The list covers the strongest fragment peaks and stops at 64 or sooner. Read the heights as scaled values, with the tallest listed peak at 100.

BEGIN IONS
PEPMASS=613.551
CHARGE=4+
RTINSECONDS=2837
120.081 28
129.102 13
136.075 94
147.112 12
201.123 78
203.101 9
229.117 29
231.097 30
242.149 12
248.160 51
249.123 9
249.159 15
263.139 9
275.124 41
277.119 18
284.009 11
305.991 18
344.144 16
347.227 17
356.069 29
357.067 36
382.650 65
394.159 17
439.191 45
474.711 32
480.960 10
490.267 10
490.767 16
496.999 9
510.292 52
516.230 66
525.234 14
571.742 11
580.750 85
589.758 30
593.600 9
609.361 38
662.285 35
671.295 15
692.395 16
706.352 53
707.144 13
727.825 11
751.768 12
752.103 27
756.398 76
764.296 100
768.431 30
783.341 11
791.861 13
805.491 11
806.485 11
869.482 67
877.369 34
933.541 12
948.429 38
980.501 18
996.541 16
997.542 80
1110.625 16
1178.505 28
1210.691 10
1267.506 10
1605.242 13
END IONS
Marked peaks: 129.102 is y_1-H2O | 136.075 is imm. Y | 147.112 is y_1 | 201.123 is internal-VT | 203.101 is internal-ET-CO | 229.117 is internal-DL | 231.097 is internal-ET | 242.149 is internal-LQ | 248.160 is y_2 | 263.139 is internal-VY | 275.124 is b_2 | 347.227 is y_3 | 382.650 is b_7^2 | 394.159 is internal-TEY | 439.191 is b_8^2 | 474.711 is b_9^2 | 490.267 is y_8-H2O^2 | 490.767 is y_8-NH3^2 | 510.292 is y_4 | 516.230 is b_10-H2O^2 | 525.234 is b_10^2 | 580.750 is b_11-H2O^2 | 589.758 is b_11^2 | 609.361 is y_5 | 662.285 is b_12-H2O^2 | 671.295 is b_12^2 | 692.395 is y_6-CH4SO | 727.825 is b_13^2 | 756.398 is y_6 | 764.296 is b_7 | 783.341 is b_14-NH3^2 | 791.861 is b_14^2 | 869.482 is y_7 | 877.369 is b_8 | 933.541 is y_8-CH4SO | 948.429 is b_9 | 980.501 is y_8-NH3 | 997.542 is y_8 | 1110.625 is y_9 | 1178.505 is b_11
Proposed peptides:
- HHETSGDLATEYLQLM[Oxidation]VYVTK [99%]
Monoisotopic mass: 2450.1788 Da
Intensity explained: 77%
Bonds covered: 15 of 20
Organism: Homo sapiens
Order not shown by the fragments: E3-D7

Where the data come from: This sample is of Homo sapiens origin. Cleavage enzyme: trypsin. The fragmentation method was HCD.